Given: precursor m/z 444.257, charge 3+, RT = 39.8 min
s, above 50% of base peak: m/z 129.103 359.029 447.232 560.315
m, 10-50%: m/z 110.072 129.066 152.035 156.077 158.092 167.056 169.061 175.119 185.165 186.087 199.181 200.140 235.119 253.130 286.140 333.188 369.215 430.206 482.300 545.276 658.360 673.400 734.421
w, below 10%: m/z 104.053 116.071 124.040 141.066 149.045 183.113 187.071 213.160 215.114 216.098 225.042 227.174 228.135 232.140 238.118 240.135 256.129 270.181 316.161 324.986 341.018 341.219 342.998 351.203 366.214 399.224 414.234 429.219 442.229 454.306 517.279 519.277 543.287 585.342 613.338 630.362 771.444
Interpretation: MKEGVILINTGR, very high, 98%
Explained intensity: 34%
Cleavages seen: 7 of 11
From protein: 4-phosphoerythronate dehydrogenase (pdxB, A0A0B7GX89)
Observed mass: 1329.749 Da
Order not fixed by the main ion series: M1-V5
Fragment assignments: immonium M (104.05); y1-NH3 (158.09); y1 (175.12); y2-NH3 (215.11); y2 (232.14); internal GVI (270.18); internal EGV (286.14); y3-NH3 (316.16); y3 (333.19); internal LIN (341.22); internal EGVI (399.22); internal KEGV (414.23); y4-H2O (429.22); y4-NH3 (430.21); y4 (447.23); internal ILIN (454.31); a5 (517.28); y5-NH3 (543.29); b5 (545.28); y5 (560.32); a6 (630.36); b6 (658.36); y6 (673.40); b7 (771.44)

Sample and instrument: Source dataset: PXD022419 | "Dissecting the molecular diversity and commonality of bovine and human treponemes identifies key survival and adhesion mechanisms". Conditions of this sample: material: cell pellet. The protein sample was treated with trypsin for digestion. Instrument = Q Exactive.